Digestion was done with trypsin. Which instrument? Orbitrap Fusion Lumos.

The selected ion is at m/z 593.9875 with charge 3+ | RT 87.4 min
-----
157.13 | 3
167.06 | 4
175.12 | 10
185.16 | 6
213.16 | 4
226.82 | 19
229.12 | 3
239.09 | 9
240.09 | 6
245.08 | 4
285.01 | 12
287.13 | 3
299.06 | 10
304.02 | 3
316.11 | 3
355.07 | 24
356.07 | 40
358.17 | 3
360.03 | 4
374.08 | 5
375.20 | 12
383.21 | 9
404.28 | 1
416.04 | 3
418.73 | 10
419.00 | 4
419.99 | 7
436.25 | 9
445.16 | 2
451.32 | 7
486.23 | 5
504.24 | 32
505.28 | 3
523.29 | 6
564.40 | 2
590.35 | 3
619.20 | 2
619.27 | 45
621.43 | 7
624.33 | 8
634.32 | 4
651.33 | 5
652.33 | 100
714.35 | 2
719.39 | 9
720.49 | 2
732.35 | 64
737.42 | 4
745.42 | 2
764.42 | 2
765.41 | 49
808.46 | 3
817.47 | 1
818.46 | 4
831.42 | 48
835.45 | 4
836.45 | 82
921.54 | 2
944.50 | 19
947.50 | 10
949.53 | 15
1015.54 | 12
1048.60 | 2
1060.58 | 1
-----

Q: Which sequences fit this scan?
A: (tmtpro)-MSEIAIVLDEAER
Confidence in the match: 99%
Next best: nothing close

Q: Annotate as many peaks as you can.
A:
- 175.12: y1
- 375.20: y3
- 504.24: y4
- 619.27: y5
- 732.35: y6
- 831.42: y7
- 944.50: y8
- 1015.54: y9
- 436.25: b1
- 523.29: b2
- 652.33: b3
- 765.41: b4
- 836.45: b5
- 949.53: b6
- 1048.60: b7
- 287.13: y2-NH3
- 358.17: y3-NH3
- 486.23: y4-H2O
- 714.35: y6-H2O
- 505.28: b2-H2O
- 634.32: b3-H2O
- 624.33: a3
- 737.42: a4
- 808.46: a5
- 921.54: a6
- 185.16: int IV-CO
- 213.16: int IV
- 229.12: int LD
- 245.08: int DE
- 316.11: int DEA
- 445.16: int DEAE

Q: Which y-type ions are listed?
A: y1, y3, y4, y5, y6, y7, y8 and y9.

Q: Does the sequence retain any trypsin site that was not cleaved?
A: Missed sites: 0.

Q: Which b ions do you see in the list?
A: b1, b2, b3, b4, b5, b6 and b7.

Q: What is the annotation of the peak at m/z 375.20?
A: Identity of m/z 375.20: y3 - the last 3 residues (AER), charge 1+.